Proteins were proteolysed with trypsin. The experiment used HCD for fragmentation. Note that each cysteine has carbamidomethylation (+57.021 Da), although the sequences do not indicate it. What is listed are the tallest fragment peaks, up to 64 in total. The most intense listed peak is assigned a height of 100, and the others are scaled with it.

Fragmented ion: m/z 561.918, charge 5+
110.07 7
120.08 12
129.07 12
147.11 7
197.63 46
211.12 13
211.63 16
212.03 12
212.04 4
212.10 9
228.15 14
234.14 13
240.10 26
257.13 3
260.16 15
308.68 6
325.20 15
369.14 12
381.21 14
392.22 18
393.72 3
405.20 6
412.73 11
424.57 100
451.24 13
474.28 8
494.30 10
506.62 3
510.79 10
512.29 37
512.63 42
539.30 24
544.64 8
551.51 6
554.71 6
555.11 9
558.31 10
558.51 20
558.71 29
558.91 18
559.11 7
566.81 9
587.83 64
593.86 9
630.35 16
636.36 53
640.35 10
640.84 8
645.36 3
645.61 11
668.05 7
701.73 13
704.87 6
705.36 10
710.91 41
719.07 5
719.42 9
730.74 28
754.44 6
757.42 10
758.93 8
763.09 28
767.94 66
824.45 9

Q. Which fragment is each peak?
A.
  824.45 y(7)
  412.73 y(7)++
  510.79 y(9)++
  539.30 y(10)++
  587.83 y(11)++
  392.22 y(11)+++
  636.36 y(12)++
  424.57 y(12)+++
  630.35 y(17)+++
  668.05 y(18)+++
  701.73 y(19)+++
  730.74 y(20)+++
  763.09 y(21)+++
  228.15 b(2)
  325.20 b(3)
  211.63 b(4)++
  260.16 b(5)++
  308.68 b(6)++
  593.86 b(11)++
  710.91 b(13)++
  474.28 b(13)+++
  767.94 b(14)++
  512.29 b(14)+++
  544.64 b(15)+++
  211.12 b(2)-NH3
  393.72 b(8)-H2O++
  758.93 b(14)-H2O++
  558.31 prec-H2O^5
  558.51 prec-NH3^5
  212.10 int. NP
  110.07 imm H
  512.63 b(14)+++ 13C
  558.71 prec-NH3^5 13C
  558.91 prec-NH3^5 13C2
  559.11 prec-NH3^5 13C3

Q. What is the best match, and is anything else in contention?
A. ARPPPPSTLLRPHNPPGPVPMAPRPR
Posterior probability: 99%

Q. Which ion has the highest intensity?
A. What appears at m/z 424.57 is y(12)+++, namely the last 12 residues (PPGPVPMAPRPR), charge 3+.

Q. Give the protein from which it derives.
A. Zinc finger protein 48 (ZNF48, Q96MX3), residues 506 to 531.

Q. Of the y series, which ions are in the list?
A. y7, y9, y10, y11, y12, y17, y18, y19, y20 and y21.

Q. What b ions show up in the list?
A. b2, b3, b4, b5, b6, b11, b13, b14 and b15.